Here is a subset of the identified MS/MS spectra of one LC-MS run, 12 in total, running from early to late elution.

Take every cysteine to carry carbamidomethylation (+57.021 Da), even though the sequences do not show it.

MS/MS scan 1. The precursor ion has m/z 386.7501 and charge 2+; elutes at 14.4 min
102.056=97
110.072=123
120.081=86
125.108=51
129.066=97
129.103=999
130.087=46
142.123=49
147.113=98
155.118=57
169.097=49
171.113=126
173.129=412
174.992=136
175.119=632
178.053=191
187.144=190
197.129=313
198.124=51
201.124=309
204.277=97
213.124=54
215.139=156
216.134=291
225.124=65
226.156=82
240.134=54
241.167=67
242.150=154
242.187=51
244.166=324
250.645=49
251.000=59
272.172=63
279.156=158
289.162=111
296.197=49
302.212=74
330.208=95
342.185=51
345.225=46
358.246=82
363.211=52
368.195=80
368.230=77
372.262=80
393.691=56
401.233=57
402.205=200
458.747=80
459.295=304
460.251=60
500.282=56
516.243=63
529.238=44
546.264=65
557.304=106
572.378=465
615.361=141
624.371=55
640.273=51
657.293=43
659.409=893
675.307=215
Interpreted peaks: y1 +K 147.113, y2 +P 244.166, y3 +K 372.262, y4 +S 459.295, y5 +L 572.378, y6 +S 659.409, y6^2 330.208, b2 +LS 201.124, y1-H2O 129.103, y1-NH3 130.087, y2-H2O 226.156, b3-H2O 296.197, a2 173.129
Plausible peptides:
  LSLSKPK, 99%
Matched intensity: 43%; Bonds covered: 6 of 6; Protein match: RecQ-like DNA helicase BLM (BLM, P54132)

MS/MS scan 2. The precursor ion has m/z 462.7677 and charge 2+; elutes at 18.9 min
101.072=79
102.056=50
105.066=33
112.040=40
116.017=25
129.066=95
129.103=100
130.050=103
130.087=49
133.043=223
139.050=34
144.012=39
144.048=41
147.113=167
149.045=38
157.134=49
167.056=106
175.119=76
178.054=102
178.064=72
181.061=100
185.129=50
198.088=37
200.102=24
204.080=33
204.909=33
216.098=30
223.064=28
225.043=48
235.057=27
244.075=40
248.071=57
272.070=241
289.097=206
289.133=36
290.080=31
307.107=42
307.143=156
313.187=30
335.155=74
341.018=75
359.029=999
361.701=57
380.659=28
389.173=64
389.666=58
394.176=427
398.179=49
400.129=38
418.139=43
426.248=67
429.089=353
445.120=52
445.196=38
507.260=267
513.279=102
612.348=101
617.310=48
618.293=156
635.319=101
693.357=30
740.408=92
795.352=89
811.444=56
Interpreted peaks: y1 +R 175.119, y4 +PGP 426.248, y5 +S 513.279, y6 +V 612.348, y7 +Q 740.408, y8 +A 811.444, b2 +IA 185.129, b3 +Q 313.187, y7-H2O^2 361.701, a2 157.134, imm(Q) 101.072
Plausible peptides:
  IAQVSPGPR, 90%
Matched intensity: 12%; Bonds covered: 6 of 8; Protein match: Inner centromere protein (INCENP, Q9NQS7)

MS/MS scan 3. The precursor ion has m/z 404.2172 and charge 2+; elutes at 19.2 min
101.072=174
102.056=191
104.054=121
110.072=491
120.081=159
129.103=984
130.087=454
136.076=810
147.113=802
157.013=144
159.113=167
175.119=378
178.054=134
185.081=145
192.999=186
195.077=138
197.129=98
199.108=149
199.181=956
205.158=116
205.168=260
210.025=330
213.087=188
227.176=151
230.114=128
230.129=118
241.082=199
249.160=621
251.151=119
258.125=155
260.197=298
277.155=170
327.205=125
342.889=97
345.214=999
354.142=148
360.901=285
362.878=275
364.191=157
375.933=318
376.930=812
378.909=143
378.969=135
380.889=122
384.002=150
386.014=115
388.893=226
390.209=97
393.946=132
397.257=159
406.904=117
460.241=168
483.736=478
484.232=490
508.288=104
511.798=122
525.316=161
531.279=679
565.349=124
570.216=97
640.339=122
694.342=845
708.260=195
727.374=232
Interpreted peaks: y1 +K 147.113, y3 +PT 345.214, y4 +D 460.241, y5 +A 531.279, y6 +Y 694.342, b2 +IY 277.155, y1-H2O 129.103, y1-NH3 130.087, y3-H2O 327.205, a2 249.160, imm(Y) 136.076
Plausible peptides:
  IYADPTK, 99%
Matched intensity: 37%; Bonds covered: 5 of 6; Protein match: General transcription factor 3C polypeptide 5 (GTF3C5, Q9Y5Q8)

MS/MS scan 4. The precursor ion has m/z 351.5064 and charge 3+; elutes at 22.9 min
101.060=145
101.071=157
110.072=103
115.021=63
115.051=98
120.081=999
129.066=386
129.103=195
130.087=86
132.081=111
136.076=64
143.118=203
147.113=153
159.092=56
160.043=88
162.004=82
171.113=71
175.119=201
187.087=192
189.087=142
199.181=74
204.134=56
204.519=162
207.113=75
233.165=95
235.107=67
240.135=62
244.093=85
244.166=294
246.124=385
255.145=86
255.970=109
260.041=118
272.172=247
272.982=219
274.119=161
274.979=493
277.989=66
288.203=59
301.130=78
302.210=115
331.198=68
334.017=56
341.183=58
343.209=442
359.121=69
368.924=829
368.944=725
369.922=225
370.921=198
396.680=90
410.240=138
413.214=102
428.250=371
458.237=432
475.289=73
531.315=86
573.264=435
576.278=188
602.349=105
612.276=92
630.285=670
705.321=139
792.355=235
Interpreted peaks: y1 +K 147.113, y3 +HE 413.214, y3^2 207.113, y4 +Y 576.278, y5 +E 705.321, y6 +S 792.355, y6^2 396.680, y1-H2O 129.103, y1-NH3 130.087, a2 233.165, imm(H) 110.072, imm(F) 120.081, imm(Y) 136.076
Plausible peptides:
  LFSEYHEK, 99%
Matched intensity: 20%; Bonds covered: 5 of 7; Protein match: Haloacid dehalogenase-like hydrolase domain-containing 5 (HDHD5, Q9BXW7)

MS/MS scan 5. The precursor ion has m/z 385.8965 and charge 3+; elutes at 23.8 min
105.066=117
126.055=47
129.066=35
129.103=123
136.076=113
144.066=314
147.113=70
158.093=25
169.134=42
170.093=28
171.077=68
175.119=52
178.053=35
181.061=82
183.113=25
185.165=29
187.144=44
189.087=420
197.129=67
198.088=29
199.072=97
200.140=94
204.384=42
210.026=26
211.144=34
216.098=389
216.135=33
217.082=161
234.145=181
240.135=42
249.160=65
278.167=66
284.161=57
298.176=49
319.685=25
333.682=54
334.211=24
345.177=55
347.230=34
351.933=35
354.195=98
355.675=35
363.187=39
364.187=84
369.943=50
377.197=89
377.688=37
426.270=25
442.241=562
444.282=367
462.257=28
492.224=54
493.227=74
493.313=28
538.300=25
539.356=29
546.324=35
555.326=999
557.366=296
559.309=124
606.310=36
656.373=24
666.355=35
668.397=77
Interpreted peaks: y1 +K 147.113, y2 +S 234.145, y3 +E 363.187, y4 +V 462.257, y5 +P 559.309, y1-H2O 129.103, y2-H2O 216.135, y3-H2O 345.177, a2 200.140
Plausible peptides:
  NIQKLPVESK, 90%
Matched intensity: 11%; Bonds covered: 5 of 9; Protein match: Proliferation marker protein Ki-67 (MKI67, P46013)

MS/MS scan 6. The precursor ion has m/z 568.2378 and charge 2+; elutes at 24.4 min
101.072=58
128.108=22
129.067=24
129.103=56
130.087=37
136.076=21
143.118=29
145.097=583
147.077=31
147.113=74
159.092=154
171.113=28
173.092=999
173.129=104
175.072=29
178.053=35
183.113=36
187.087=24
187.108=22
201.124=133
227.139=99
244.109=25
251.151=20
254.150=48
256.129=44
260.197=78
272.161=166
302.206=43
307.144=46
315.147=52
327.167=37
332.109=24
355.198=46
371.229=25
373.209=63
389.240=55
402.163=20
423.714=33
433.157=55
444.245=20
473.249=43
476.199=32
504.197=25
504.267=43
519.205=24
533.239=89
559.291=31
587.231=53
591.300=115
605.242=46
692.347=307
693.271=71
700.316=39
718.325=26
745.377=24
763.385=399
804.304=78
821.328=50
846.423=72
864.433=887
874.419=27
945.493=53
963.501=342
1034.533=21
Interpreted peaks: y1 +K 147.113, y2 +C 307.144, y4 +PE 533.239, y5 +C 693.271, y6 +Q 821.328, b2 +AG 129.067, b3 +W 315.147, y1-H2O 129.103, y1-NH3 130.087, y6-NH3 804.304, y6-H2O^2 402.163, a2 101.072, imm(W) 159.092
Plausible peptides:
  AGWQCPECK, 90%
Matched intensity: 13%; Bonds covered: 6 of 8

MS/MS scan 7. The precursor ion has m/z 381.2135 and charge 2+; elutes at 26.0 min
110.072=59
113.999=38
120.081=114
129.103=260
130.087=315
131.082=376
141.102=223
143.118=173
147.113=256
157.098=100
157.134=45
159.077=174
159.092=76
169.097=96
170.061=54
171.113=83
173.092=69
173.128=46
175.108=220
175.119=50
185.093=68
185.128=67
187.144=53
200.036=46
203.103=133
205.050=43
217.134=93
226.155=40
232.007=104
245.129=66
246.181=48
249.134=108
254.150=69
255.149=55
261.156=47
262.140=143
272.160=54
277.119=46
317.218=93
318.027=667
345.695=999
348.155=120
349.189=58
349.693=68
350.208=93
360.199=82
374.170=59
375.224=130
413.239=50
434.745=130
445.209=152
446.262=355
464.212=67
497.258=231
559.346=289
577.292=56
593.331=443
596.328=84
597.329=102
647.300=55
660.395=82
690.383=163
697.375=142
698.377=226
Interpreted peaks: y1 +K 147.113, y2 +V 246.181, y3 +A 317.218, y4 +E 446.262, y5 +F 593.331, y6 +P 690.383, y6^2 345.695, b2 +AP 169.097, b4 +FE 445.209, y1-H2O 129.103, y1-NH3 130.087, a2 141.102, int. FEA 348.155, int. PFE 374.170, imm(F) 120.081
Plausible peptides:
  APFEAVK, 99%
Matched intensity: 41%; Bonds covered: 6 of 6; Protein match: Lysine-specific demethylase 3B (KDM3B, Q7LBC6)
Probably co-isolated: SALGITVHQGR, charge 3, m/z 380.22; its peaks: b2 159.077, y1 175.119, b3 272.160, y3 360.199, y4 497.258, y5 596.328, y6 697.375

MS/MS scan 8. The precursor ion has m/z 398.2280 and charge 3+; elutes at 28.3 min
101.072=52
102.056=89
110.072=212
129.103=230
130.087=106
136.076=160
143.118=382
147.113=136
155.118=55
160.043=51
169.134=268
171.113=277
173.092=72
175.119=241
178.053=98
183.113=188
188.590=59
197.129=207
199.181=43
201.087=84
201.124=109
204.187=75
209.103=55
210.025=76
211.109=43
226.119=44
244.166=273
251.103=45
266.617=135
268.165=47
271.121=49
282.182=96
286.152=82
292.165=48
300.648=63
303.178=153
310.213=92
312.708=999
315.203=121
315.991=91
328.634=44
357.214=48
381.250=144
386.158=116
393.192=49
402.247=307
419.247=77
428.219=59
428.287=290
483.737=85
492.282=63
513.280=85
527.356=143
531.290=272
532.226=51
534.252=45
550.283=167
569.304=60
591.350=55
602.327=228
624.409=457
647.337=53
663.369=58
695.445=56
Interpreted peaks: y1 +R 175.119, y2 +Q 303.178, y3 +V 402.247, y4 +E 531.290, y5 +A 602.327, b2 +YK 292.165, b4 +VT 492.282, b5 +V 591.350, y2-NH3 286.152, y4-H2O 513.280, imm(Q) 101.072, imm(E) 102.056, imm(Y) 136.076
Plausible peptides:
  YKVTVAEVQR, 99%
Matched intensity: 21%; Bonds covered: 7 of 9
Probably co-isolated: VAPVIAPK, charge 2, m/z 397.76; its peaks: y1 147.113, b2 171.113, y2 244.166, b3 268.165, y3 315.203, y4 428.287, y5 527.356, y6 624.409, y7 695.445

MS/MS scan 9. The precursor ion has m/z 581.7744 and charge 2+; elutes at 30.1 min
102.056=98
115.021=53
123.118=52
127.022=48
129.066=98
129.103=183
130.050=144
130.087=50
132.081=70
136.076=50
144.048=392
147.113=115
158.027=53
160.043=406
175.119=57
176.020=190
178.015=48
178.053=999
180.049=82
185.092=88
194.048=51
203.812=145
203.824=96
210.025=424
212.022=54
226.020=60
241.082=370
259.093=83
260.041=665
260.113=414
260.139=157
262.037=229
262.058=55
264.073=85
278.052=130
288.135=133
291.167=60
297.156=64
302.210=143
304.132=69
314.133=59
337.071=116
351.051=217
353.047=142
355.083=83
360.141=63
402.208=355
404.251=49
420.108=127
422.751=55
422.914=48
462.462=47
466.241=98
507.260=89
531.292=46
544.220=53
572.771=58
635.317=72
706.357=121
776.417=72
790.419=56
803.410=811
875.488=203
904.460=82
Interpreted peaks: y1 +K 147.113, y4 +CSI 507.260, y5 +Q 635.317, y6 +A 706.357, y7 +P 803.410, y7^2 402.208, y8 +T 904.460, b1 +[+42.0106]-S 130.050, b2 +E 259.093, b3 +T 360.141, y1-H2O 129.103, y1-NH3 130.087, b2-H2O 241.082, a1 102.056, precursor-H2O^2 572.771, int. PAQ 297.156, int. PAQCS 544.220
Plausible peptides:
  [+42.0106]-SETPAQCSIK, 99%
Matched intensity: 28%; Bonds covered: 7 of 9; Protein match: Transcription factor ETV6 (ETV6, P41212)

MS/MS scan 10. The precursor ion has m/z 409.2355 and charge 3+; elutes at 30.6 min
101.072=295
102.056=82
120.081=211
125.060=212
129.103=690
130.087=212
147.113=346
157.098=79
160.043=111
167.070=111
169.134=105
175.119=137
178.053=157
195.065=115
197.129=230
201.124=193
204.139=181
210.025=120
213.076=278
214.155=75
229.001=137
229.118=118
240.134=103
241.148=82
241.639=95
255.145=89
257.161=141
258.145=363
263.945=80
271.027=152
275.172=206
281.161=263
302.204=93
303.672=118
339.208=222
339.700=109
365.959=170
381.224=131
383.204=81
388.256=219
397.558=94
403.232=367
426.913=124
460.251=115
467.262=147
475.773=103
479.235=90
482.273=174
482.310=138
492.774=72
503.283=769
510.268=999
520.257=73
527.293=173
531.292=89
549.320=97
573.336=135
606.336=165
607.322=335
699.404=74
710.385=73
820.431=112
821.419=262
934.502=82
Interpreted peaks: y1 +K 147.113, y2 +Q 275.172, y3 +L 388.256, y4 +D 503.283, y6 +PV 699.404, y8^2 +RE 492.774, y9^2 +I 549.320, b4 527.293, y1-H2O 129.103, y1-NH3 130.087, y2-H2O 257.161, y2-NH3 258.145, b3-NH3 381.224, b4-NH3 510.268, b4-H2O^2 255.145, b5-H2O 606.336, b5-NH3 607.322, b5-H2O^2 303.672, b7-H2O 820.431, b7-NH3 821.419, b8-NH3 934.502, b8-H2O^2 467.262, b9-H2O^2 531.292, a1 101.072, a2 214.155, precursor-H2O^3 403.232, int. PV-CO 169.134, int. PV 197.129, int. DL-CO 201.124, int. DL 229.118, int. REP 383.204, int. REPV 482.273, imm(E) 102.056
Plausible peptides:
  QIREPVDLQK, 99%
Matched intensity: 65%; Bonds covered: 7 of 9; Protein match: Zinc finger protein 148 (ZNF148, Q9UQR1)

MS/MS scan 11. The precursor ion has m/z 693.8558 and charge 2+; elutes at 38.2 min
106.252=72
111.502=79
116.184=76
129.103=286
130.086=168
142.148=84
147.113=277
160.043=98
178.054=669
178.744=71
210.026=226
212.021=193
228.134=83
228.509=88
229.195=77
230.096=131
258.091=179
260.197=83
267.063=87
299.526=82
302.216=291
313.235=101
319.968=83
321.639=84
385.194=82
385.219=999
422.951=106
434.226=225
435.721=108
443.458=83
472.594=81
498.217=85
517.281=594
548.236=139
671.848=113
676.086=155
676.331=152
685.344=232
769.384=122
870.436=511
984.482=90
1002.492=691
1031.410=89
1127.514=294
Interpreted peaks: y1 +K 147.113, y2 +I 260.197, y4 +PC 517.281, y9 1002.492, b3 +RLD 385.219, b7 769.384, b7^2 385.194, b8 +T 870.436, b8^2 435.721, b10 +PC 1127.514, y1-H2O 129.103, y1-NH3 130.086, y9-H2O 984.482, precursor-NH3^2 685.344, int. PC-CO 230.096, int. PC 258.091
Plausible peptides:
  RLDPSEATPCIK, 90%
Matched intensity: 56%; Bonds covered: 5 of 11

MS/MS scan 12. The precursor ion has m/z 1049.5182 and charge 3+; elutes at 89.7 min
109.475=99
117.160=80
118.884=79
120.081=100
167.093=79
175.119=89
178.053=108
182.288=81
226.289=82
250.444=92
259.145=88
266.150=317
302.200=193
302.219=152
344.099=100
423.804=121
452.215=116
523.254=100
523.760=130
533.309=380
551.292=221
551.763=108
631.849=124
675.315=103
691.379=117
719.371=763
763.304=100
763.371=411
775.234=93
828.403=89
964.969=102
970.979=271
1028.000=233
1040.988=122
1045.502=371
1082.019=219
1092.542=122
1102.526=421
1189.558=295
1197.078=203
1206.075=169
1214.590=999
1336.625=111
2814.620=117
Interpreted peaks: y1 +R 175.119, y5 551.292, y7 +PD 763.371, y11 1045.502, y11^2 523.254, y12 +G 1102.526, y12^2 551.763, y13 +S 1189.558, y14 +F 1336.625, y23^2 1082.019, y26^2 +PPA 1214.590, b5 452.215, b8 +PAV 719.371, y26-NH3^2 1206.075, a8 691.379, int. APP 266.150, int. PPAPAV 533.309, imm(F) 120.081, y11^2 13C 523.760
Plausible peptides:
  DAPPAPAVPPAPPAQASFGAFSGPGGAPDSAFAR, 90%
Matched intensity: 64%; Bonds covered: 10 of 33; Protein match: Homeobox protein unc-4 homolog (UNCX, A6NJT0)

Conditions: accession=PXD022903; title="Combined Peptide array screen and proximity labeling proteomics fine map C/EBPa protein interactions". The specimen is from Homo sapiens. NB4 cells grown with 1 mM biotin and doxycycline for 24 h, RIPA lysis, neutravidin-agarose pulldown, LysC/trypsin digestion, C18 stage tips; Easy-nLC1200, 2 h C18 gradient, Q Exactive HF-X, DDA top20, label-free quantification. Sample details: strain: NB4; material: cells; extract: neutravidin pulldown of biotinylated proteins; method: BioID, label-free DDA, Q Exactive HF-X. The digesting enzyme was trypsin. Fragmentation used: HCD.